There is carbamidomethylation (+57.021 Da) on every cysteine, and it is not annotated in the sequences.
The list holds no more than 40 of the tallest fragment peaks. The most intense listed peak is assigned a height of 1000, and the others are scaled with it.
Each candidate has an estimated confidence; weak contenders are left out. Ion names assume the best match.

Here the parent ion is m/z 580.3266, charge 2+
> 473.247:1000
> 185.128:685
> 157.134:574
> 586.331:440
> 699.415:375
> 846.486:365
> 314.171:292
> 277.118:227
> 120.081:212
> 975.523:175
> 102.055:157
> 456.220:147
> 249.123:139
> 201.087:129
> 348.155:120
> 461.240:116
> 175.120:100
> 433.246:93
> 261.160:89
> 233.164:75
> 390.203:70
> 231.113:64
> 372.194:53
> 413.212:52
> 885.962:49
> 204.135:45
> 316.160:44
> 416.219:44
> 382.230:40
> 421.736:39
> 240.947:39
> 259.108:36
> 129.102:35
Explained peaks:
| m/z | ion |
|---|---|
| 175.120 | y1 |
| 473.247 | y5 |
| 586.331 | y6 |
| 699.415 | y7 |
| 846.486 | y8 |
| 975.523 | y9 |
| 185.128 | b2 |
| 314.171 | b3 |
| 461.240 | b4 |
| 456.220 | y5-NH3 |
| 157.134 | a2 |
| 433.246 | a4 |
| 201.087 | internal-AE |
| 233.164 | internal-FI-CO |
| 249.123 | internal-EF-CO |
| 259.108 | internal-EF-H2O |
| 261.160 | internal-FI |
| 277.118 | internal-EF |
| 348.155 | internal-AEF |
| 372.194 | internal-EFI-H2O |
| 390.203 | internal-EFI |
| 102.055 | E immonium |
| 120.081 | F immonium |
ID: LAEFILPGGSR (prob. 99%)
PTMs: none; Elemental formula: C53H86N14O15; Calculated monoisotopic mass: 1158.6397 Da; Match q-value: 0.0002; Species: Cupriavidus necator; Neutral mass: 1158.639 Da; Order taken from the database: L1-A2, P7-S10

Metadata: Organism(s): Cupriavidus necator H16. Biotinylated promoter DNA on streptavidin magnetic beads pulled down proteins from French-press lysates. Eluates were separated by SDS-PAGE, then in-gel reduced, alkylated and trypsin-digested, and desalted on C18 StageTips. Analysis used a 50 cm C18 nanoLC column on a Q Exactive HF, DDA top10 HCD. Conditions of this sample: strain: Re2058/pCB113 (derived from H16); material: promoter pull-down eluate from crude protein extract; medium: mineral salts medium with canola oil and urea; treatment: promoter DNA pull-down. The enzyme used for digestion was trypsin. Acquisition instrument: Q Exactive HF. Note that fragments of known charge are reported as if singly charged.